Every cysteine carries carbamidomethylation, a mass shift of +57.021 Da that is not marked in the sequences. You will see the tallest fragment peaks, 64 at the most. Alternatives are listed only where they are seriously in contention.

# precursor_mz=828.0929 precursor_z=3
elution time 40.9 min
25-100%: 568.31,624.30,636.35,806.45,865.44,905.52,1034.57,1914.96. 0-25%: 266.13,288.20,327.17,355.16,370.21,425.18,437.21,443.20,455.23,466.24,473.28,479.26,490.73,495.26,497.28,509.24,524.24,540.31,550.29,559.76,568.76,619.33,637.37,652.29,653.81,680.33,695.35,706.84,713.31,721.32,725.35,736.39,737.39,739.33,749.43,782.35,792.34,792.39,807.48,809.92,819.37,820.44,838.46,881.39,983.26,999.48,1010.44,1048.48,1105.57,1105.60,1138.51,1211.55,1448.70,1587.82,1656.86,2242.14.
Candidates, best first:
- GALPTGAPAEPAADSAAEVGLYNALR (90%)
Modified residues: none; Chemical formula: C108H172N30O37; Intensity explained: 59%; Protein match: Glycine--tRNA ligase beta subunit (glyS, A0A0H3C804); Neutral mass: 2481.257 Da; Order not fixed by the main ion series: G1-G6, P8-A9, P11-A16, N23-A24, L25-R26
Ions assigned: y2 (288.20), y4 (473.28), y5 (636.35), y6 (749.43), y7 (806.45), y8 (905.52), y9 (1034.57), y10 (1105.60), y19 (1914.96), b6 (497.28), b7 (568.31), b9 (736.39), b10 (865.44), b17 (1448.70), y5-NH3 (619.33), b6-H2O (479.26), b7-H2O (550.29), a7 (540.31), PTGA internal (327.17), PAAD internal (355.16), PTGAPA internal (495.26)

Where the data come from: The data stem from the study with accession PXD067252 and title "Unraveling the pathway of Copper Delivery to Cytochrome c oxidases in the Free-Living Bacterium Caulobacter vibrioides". The analysed material came from Caulobacter vibrioides NA1000. Experimental condition: strain: NA1000; material: whole cells. The proteins were cleaved with trypsin. The instrument in this experiment was timsTOF Pro.